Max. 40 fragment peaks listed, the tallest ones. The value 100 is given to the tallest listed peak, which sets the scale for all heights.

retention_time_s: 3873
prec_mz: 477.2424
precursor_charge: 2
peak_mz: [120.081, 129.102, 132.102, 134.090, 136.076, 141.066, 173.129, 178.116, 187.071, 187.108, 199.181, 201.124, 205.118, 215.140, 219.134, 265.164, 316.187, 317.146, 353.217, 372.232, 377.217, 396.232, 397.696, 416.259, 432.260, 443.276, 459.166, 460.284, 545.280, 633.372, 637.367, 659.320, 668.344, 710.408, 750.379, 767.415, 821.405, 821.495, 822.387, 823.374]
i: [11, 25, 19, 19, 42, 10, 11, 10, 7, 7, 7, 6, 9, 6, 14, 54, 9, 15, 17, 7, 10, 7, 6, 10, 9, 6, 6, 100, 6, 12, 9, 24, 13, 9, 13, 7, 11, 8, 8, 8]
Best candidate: GEVKMNYL
Conf.: 0.99
Could also be: none
Monoisotopic mass: 952.4688 Da
Precursor error: +1.5 ppm
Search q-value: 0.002
Precursor neutral mass: 952.470 Da
Residues the ladder does not order: G1-E2, K4-M5
Fragment annotation: 132.102 y1, 136.076 immonium Y, 187.071 b2, 545.280 b5, 659.320 b6, 668.344 y5, 750.379 y6-NH3, 767.415 y6, 822.387 b7

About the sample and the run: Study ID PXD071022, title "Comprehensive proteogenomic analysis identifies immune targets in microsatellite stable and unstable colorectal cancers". The sample was obtained from Homo sapiens. The sample: material: primary tumor tissue (colon); clinical group: colorectal adenocarcinoma; extract: HLA class I peptides (W6/32 immunoprecipitation). Digestion: none; peptides measured without protease treatment. Instrument for these spectra: Orbitrap Ascend.